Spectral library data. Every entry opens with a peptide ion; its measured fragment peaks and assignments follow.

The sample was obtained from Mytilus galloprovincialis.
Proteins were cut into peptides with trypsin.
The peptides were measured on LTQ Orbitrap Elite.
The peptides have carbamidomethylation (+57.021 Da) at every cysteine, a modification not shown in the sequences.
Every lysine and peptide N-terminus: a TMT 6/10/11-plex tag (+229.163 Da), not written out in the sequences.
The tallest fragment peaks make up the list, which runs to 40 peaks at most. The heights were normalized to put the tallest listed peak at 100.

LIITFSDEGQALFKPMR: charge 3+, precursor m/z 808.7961
120.081 24 F immonium
136.076 14
175.119 18 y1
188.160 8
199.180 8
221.129 7
227.176 8
230.170 100 tag ion
248.182 5
251.248 52
253.242 50
253.254 46
255.249 40
255.261 50
257.255 50
259.262 48
259.274 56
315.260 32 a1
343.254 46 b1
369.250 5
375.271 5
386.185 6 y3-NH3
386.259 6
403.212 18 y3
428.344 8 a2
456.339 42 b2
505.334 8
569.423 31 b3
616.354 5
670.470 26 b4
689.455 5 internal ALFK
760.469 8 y4
907.537 13 y5
1019.600 16 b7
1021.620 5
1091.654 10 y7
1205.652 6 b9
1276.733 12 y9
1607.822 7
1854.933 16
Posterior probability: 99%